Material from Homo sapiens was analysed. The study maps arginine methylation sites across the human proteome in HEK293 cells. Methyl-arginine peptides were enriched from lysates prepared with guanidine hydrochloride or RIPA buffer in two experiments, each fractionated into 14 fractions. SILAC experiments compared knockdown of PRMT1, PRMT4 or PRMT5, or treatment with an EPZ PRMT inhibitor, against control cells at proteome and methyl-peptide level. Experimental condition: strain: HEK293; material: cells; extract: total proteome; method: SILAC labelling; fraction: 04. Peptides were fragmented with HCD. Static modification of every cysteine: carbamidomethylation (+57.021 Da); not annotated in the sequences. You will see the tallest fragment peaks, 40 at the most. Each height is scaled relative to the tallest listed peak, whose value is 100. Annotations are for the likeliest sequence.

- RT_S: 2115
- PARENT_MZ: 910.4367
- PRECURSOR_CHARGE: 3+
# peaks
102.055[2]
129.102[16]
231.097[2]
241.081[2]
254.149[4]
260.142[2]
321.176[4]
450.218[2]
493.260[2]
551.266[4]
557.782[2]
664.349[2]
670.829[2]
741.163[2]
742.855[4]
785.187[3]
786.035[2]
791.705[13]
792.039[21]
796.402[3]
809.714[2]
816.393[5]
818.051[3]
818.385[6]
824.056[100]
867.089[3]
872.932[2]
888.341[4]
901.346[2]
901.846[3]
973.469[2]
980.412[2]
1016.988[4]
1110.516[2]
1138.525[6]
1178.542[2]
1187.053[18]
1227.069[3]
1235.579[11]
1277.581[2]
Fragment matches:
493.260 → y9++
557.782 → y10++ +E
670.829 → y12++ +PE
742.855 → y14++ +GS
816.393 → y15++ +F
872.932 → y16++ +L
973.469 → y18++ +SN
1016.988 → y19++ +S
1138.525 → y22++ +GGE
1187.053 → y23++ +P
791.705 → y23+++
1235.579 → y24++ +P
824.056 → y24+++
260.142 → b2+ +MK
796.402 → y7-NH3+
1178.542 → y23-NH3++
1227.069 → y24-NH3++
551.266 → b6-NH3+
102.055 → E immonium
792.039 → y23+++ iso1
Assignment: MKPPGGESSNLFGSPEEATPSSRPNR
Estimated confidence: strong
Other contenders: -
Modifications: none
Elemental formula: C114H181N35O41S
Calculated monoisotopic mass: 2728.2875 Da
Precursor error: +0.3 ppm
Intensity explained: 76%
Protein match: Jupiter microtubule associated homolog 2 (JPT2, Q9H910)
Position in protein: 17-42
Measured neutral mass: 2728.288 Da
Order taken from the database: M1-K2, G5-E7, S9-N10, G13-S14, P15-E16, A18-R26